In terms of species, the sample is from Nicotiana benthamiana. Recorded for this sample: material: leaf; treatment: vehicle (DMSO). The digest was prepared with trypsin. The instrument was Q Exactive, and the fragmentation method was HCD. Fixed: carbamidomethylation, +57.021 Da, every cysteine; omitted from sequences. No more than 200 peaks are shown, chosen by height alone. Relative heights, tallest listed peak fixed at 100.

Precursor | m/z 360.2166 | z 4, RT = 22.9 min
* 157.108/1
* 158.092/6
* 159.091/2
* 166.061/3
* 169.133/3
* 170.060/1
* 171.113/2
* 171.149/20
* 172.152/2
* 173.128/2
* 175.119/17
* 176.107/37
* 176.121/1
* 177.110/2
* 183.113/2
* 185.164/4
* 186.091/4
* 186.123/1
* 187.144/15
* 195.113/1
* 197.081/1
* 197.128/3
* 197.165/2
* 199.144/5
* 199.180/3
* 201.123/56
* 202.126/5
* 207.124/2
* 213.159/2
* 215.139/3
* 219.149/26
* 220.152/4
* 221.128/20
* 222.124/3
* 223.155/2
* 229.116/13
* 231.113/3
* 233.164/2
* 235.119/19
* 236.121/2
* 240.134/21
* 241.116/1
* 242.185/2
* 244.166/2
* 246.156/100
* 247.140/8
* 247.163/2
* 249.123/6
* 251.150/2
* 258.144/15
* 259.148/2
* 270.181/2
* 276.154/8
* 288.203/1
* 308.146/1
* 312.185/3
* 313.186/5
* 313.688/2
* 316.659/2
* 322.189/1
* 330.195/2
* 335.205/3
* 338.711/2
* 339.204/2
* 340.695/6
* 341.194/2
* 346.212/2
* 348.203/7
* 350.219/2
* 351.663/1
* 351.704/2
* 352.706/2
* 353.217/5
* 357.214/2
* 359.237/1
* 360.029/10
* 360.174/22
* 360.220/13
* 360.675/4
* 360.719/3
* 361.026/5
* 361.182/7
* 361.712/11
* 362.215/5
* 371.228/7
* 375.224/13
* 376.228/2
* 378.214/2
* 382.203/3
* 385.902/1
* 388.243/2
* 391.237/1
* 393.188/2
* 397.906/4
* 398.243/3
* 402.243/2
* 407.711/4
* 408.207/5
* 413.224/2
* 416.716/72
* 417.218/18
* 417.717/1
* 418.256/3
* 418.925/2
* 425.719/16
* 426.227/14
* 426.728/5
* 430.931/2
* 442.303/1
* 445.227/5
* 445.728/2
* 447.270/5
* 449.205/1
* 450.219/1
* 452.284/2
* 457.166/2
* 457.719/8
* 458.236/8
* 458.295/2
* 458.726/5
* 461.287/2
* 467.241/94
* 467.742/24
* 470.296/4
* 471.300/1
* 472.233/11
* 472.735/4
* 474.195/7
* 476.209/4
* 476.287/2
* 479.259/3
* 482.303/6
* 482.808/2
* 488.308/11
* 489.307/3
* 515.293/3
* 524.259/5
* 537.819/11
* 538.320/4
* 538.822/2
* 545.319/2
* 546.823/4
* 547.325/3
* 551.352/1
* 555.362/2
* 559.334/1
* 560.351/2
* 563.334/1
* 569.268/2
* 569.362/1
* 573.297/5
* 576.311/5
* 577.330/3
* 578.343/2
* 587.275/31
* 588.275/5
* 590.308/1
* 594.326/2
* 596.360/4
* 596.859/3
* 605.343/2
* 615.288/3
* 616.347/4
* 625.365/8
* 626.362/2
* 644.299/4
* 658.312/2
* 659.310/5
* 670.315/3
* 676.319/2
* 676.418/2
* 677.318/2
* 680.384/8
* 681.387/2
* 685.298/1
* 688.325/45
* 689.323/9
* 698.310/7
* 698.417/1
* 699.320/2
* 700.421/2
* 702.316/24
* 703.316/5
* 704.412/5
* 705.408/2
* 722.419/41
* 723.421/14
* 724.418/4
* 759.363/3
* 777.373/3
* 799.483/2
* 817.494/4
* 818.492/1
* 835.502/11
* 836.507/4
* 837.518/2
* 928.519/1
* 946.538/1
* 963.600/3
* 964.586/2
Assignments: y2 = 276.154 | y3 = 375.224 | y4 = 488.308 | y5 = 625.365 | y5^2+ = 313.186 | y6 = 722.419 | y7 = 835.502 | y7^2+ = 418.256 | y8 = 963.600 | y8^2+ = 482.303 | y9^2+ = 546.823 | y10^2+ = 596.360 | y10^3+ = 397.906 | y11^3+ = 430.931 | b3 = 346.212 | y2-H2O = 258.144 | y3-H2O = 357.214 | y4-H2O = 470.296 | y6-H2O = 704.412 | y6-H2O^2+ = 352.706 | y7-H2O = 817.494 | y9-H2O^2+ = 537.819 | b6-H2O = 698.417 | a2 = 219.149 | p^4+ = 360.220 | a2 iso1 = 220.152 | y2-H2O iso1 = 259.148 | y5^2+ iso1 = 313.688 | y3 iso1 = 376.228 | y10^3+ iso1 = 398.243 | y4-H2O iso1 = 471.300 | y8^2+ iso1 = 482.808 | y4 iso1 = 489.307 | y9-H2O^2+ iso1 = 538.320 | y9-H2O^2+ iso2 = 538.822 | y9^2+ iso1 = 547.325 | y10^2+ iso1 = 596.859 | y6 iso1 = 723.421 | y6 iso2 = 724.418 | y7-H2O iso1 = 818.492 | y7 iso1 = 836.507
Plausible peptides:
1. FVVEKLPHIVEK | confident
Theoretical neutral mass: 1436.8391 Da | Error: -1.3 ppm | Matched intensity: 19% | Backbone bonds with an ion: 10 of 11 | Observed mass: 1436.837 Da | Order not shown by the fragments: E11-K12